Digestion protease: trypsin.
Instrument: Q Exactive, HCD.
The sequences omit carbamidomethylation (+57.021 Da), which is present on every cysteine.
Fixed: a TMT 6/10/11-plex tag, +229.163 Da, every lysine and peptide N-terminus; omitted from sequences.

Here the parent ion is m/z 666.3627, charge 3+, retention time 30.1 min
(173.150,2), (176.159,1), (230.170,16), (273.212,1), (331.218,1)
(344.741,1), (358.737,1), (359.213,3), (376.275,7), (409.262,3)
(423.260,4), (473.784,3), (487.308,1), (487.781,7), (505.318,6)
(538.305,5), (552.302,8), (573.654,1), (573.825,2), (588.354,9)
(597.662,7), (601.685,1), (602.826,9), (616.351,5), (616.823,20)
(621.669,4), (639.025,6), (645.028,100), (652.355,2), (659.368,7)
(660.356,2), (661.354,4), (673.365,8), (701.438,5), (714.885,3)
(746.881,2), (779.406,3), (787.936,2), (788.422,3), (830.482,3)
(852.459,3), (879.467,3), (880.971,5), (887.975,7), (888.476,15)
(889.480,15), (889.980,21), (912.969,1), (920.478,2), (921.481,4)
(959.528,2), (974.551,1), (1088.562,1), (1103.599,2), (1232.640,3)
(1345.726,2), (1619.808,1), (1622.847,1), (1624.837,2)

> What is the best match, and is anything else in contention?
EKEEEELM(ox)EK - confident

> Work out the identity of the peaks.
* 376.275 = y(1)+
* 505.318 = y(2)+
* 652.355 = y(3)+
* 359.213 = b(1)+
* 358.737 = b(2)++
* 423.260 = b(3)++
* 974.551 = b(4)+
* 487.781 = b(4)++
* 1103.599 = b(5)+
* 552.302 = b(5)++
* 1232.640 = b(6)+
* 616.823 = b(6)++
* 1345.726 = b(7)+
* 673.365 = b(7)++
* 746.881 = b(8)++
* 487.308 = y(2)-H2O+
* 588.354 = y(3)-CH4SO+
* 701.438 = y(4)-CH4SO+
* 830.482 = y(5)-CH4SO+
* 959.528 = y(6)-CH4SO+
* 1088.562 = y(7)-CH4SO+
* 331.218 = a(1)+
* 645.028 = precursor-CH4SO+++
* 660.356 = precursor-H2O+++
* 616.351 = int KEE
* 230.170 = cleaved tag